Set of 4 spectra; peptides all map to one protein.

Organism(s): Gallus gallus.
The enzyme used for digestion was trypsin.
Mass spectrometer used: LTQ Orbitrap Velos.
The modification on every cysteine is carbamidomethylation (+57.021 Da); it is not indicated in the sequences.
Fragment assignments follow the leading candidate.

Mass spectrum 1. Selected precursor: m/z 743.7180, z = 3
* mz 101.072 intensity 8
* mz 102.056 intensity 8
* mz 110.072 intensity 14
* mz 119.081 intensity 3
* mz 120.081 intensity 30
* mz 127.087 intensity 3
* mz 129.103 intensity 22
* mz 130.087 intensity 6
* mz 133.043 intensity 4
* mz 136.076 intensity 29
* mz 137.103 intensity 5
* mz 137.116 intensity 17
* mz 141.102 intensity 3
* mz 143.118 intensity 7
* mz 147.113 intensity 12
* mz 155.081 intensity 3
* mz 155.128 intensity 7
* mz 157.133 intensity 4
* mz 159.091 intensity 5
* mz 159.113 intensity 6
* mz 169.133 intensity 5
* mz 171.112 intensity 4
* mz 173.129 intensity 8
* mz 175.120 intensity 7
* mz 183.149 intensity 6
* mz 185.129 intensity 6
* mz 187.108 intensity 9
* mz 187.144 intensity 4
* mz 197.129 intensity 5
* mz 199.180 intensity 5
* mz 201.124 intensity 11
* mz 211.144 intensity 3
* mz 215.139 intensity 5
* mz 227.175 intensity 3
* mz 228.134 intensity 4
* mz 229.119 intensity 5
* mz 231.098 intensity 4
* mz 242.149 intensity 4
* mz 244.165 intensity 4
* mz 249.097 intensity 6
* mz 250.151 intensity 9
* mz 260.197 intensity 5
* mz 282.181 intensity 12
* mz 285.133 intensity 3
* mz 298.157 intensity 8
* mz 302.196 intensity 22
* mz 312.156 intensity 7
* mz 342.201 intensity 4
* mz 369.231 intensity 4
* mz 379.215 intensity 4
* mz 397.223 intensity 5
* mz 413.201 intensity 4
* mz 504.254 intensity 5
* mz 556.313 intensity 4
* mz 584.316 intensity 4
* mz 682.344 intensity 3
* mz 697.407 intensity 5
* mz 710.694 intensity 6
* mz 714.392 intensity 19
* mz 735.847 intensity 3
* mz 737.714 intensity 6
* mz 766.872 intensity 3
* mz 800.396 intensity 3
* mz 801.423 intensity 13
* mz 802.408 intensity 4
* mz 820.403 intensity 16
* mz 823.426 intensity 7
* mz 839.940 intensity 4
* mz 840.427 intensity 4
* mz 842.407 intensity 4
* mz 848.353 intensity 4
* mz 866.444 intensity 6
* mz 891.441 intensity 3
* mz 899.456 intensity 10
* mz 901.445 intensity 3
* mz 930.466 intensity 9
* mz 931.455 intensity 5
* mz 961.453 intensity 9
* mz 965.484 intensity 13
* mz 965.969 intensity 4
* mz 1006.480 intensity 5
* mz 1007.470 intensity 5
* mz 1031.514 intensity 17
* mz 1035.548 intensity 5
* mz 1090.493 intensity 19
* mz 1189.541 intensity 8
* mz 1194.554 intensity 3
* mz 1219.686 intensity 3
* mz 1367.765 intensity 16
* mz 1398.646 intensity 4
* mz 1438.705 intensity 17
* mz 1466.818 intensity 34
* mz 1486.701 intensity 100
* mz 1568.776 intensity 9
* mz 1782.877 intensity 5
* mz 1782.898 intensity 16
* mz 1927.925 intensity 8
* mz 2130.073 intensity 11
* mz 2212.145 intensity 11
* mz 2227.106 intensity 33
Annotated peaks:
- 155.13: y1
- 302.20: y2
- 504.25: y4
- 714.39: y6
- 801.42: y7
- 930.47: y8
- 1031.51: y9
- 766.87: y13++
- 823.43: y14++
- 1782.90: y15
- 965.48: y16++
- 2130.07: y18
- 710.69: y18+++
- 187.11: b2
- 584.32: b5
- 697.41: b6
- 899.46: b8
- 137.12: y1-H2O
- 282.18: b3-H2O
- 159.11: a2
- 737.71: p-H2O+++
- 413.20: PLSD internal
- 102.06: Imm-E
- 110.07: Imm-H
- 120.08: Imm-F
- 136.08: Imm-Y
Assignment: VSIFHLSDK[Label:13C(6)15N(2)]YTESPLSDFK[Label:13C(6)15N(2)]
Confidence: 99%

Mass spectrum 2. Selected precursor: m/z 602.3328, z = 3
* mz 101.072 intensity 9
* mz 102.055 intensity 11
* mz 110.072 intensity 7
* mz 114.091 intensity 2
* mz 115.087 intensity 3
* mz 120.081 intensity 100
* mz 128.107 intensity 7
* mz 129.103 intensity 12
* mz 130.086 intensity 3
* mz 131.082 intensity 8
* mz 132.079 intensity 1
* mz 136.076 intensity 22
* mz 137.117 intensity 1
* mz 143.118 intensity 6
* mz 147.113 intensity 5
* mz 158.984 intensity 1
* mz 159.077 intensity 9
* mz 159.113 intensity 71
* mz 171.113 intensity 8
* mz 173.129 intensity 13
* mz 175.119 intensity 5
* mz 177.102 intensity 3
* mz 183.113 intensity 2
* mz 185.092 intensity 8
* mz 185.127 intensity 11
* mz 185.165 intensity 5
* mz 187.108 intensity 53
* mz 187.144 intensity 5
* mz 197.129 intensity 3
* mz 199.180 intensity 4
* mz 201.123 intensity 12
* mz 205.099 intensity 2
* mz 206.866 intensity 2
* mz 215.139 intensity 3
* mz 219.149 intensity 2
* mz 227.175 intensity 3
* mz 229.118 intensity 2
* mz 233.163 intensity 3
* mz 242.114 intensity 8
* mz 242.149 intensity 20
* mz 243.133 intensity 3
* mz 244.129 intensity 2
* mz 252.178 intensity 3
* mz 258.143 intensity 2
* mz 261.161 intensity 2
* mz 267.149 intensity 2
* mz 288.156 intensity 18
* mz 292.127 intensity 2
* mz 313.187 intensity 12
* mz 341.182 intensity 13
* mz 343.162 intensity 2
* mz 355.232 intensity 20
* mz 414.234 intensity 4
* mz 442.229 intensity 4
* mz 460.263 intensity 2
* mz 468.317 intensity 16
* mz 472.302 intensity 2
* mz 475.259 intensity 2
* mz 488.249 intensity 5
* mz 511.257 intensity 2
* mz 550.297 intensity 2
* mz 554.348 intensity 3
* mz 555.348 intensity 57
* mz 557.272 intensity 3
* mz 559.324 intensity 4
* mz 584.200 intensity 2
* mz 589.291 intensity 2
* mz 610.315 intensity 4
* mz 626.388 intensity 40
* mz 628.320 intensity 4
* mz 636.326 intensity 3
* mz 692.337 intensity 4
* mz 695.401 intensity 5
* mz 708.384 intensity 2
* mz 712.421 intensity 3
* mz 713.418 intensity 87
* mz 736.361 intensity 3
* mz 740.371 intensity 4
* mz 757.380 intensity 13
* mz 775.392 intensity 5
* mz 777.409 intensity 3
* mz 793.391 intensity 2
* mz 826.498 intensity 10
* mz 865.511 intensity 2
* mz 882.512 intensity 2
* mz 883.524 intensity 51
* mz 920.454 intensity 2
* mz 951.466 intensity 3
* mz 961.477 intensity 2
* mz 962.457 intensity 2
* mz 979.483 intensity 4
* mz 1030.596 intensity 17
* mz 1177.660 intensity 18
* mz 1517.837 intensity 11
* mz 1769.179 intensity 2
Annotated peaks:
- 185.13: y1
- 242.15: y2
- 355.23: y3
- 468.32: y4
- 555.35: y5
- 626.39: y6
- 713.42: y7
- 826.50: y8
- 883.52: y9
- 1030.60: y10
- 1177.66: y11
- 1517.84: y15
- 187.11: b2
- 288.16: b3
- 775.39: b8
- 979.48: b10
- 695.40: y7-H2O
- 865.51: y9-H2O
- 610.32: b7-H2O
- 757.38: b8-H2O
- 961.48: b10-H2O
- 159.11: a2
- 131.08: SA-CO internal
- 143.12: GL-CO internal
- 159.08: SA internal
- 171.11: GL internal
- 173.13: VT-CO internal
- 177.10: FG-CO internal
- 183.11: VT-H2O internal
- 185.09: PS internal
- 199.18: LL-CO internal
- 201.12: VT internal
- 205.10: FG internal
- 227.18: LL internal
- 242.11: PSG internal
- 244.13: SGV internal
- 258.14: GLS internal
- 341.18: PSGV internal
- 343.16: TPSG internal
- 488.25: PSGVF internal
- 120.08: Imm-F
Assignment: SVTPSGVFFGLSASLLGR[Label:13C(6)15N(4)]
Confidence: 99%

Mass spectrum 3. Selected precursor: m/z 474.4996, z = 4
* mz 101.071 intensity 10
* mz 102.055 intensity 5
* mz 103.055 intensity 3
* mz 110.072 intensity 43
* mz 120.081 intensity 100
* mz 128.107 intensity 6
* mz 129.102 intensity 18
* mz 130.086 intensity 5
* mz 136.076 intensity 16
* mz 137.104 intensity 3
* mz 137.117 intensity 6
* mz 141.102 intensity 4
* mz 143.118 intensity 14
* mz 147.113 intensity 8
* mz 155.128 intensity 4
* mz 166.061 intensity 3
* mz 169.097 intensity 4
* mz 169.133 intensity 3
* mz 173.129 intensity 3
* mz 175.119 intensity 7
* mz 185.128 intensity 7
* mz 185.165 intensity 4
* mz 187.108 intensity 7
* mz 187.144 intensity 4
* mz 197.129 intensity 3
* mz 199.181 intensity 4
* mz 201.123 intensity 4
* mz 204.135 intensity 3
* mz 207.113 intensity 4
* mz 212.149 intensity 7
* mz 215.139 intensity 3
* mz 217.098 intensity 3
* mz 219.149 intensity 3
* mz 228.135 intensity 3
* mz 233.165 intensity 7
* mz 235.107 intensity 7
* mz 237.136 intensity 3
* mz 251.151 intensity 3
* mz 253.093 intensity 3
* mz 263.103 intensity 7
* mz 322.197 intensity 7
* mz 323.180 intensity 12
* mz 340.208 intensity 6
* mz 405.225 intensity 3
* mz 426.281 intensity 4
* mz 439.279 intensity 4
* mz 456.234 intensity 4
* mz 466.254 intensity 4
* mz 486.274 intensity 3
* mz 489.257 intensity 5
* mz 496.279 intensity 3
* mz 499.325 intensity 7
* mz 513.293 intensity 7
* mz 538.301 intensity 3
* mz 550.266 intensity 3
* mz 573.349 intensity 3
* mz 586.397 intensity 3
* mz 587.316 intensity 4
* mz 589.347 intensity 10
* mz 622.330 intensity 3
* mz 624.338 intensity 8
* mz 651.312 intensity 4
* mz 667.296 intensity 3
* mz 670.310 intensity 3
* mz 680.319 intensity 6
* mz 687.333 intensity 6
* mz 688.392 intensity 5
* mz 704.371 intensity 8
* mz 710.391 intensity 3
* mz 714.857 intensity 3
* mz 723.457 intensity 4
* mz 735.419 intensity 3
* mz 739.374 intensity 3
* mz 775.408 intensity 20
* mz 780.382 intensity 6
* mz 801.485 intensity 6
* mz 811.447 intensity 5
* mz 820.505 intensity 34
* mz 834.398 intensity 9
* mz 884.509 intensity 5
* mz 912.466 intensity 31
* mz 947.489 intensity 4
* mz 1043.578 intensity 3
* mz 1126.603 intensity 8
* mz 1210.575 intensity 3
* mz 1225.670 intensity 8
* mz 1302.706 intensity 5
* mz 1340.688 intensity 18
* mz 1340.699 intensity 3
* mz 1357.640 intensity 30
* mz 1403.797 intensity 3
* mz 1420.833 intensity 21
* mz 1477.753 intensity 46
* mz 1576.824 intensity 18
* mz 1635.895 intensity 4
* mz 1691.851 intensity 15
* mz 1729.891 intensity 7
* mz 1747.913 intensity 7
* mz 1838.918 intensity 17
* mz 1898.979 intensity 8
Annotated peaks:
- 155.13: y1
- 212.15: y2
- 340.21: y3
- 439.28: y4
- 710.39: y7
- 811.45: y8
- 1747.91: y15
- 834.40: b6
- 947.49: b7
- 1357.64: b11
- 137.12: y1-H2O
- 322.20: y3-H2O
- 323.18: y3-NH3
- 1043.58: y10-H2O
- 1729.89: y15-H2O
- 670.31: b11-H2O++
- 233.17: a2
- 101.07: Imm-Q
- 102.06: Imm-E
- 110.07: Imm-H
- 120.08: Imm-F
- 136.08: Imm-Y
Assignment: FLR[Label:13C(6)15N(4)]YEDIHTGDVVQGK[Label:13C(6)15N(2)]
Confidence: 99%

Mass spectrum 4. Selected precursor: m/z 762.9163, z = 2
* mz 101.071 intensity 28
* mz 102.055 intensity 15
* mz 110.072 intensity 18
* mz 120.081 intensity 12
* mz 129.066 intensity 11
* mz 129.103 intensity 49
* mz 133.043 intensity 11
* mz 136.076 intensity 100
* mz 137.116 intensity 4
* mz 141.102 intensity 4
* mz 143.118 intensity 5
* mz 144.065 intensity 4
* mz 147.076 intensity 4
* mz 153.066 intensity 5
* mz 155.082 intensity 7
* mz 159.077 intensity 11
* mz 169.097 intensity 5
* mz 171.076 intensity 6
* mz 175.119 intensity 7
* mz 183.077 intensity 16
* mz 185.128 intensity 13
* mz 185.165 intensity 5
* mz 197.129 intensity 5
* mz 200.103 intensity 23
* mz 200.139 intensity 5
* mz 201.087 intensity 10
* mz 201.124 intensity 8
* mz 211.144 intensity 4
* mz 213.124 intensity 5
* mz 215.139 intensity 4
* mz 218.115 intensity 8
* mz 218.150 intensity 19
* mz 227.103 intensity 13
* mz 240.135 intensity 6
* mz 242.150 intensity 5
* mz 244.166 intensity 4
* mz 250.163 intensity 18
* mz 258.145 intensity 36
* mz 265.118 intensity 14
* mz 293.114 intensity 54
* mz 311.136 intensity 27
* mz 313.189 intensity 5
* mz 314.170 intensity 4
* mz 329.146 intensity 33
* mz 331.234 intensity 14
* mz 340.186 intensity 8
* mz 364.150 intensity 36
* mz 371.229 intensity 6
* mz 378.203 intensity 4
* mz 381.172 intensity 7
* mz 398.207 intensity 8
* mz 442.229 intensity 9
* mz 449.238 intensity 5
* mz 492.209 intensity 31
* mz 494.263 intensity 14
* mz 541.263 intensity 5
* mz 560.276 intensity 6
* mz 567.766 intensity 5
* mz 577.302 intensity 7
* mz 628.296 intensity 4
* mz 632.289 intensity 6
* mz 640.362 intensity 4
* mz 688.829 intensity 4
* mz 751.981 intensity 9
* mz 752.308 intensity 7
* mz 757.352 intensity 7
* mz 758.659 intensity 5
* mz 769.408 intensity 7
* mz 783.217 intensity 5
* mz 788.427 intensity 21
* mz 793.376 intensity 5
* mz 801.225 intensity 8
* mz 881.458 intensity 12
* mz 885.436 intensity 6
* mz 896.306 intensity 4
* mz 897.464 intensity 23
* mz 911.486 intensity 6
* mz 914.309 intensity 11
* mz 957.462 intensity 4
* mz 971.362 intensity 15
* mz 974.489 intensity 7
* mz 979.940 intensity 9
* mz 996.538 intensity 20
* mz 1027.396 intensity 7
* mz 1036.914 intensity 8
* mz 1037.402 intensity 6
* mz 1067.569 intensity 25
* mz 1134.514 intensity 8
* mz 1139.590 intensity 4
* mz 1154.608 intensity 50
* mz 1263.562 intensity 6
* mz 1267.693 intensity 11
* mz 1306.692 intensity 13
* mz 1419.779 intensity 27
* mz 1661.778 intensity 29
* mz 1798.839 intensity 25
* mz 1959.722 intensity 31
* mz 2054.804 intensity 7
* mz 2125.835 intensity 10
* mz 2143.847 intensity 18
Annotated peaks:
- 185.13: y1
- 640.36: y5
- 769.41: y6
- 897.46: y7
- 449.24: y7++
- 996.54: y8
- 1067.57: y9
- 1154.61: y10
- 1267.69: y11
- 159.08: b2
- 258.15: b3
- 371.23: b4
- 1419.78: y13-H2O
- 240.14: b3-H2O
- 101.07: Imm-Q
- 102.06: Imm-E
Assignment: SAVISAVQEEQVVR[Label:13C(6)15N(4)]
Confidence: 99%

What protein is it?
Protein RRP5 homolog (PDCD11, A0A8V0ZNQ3).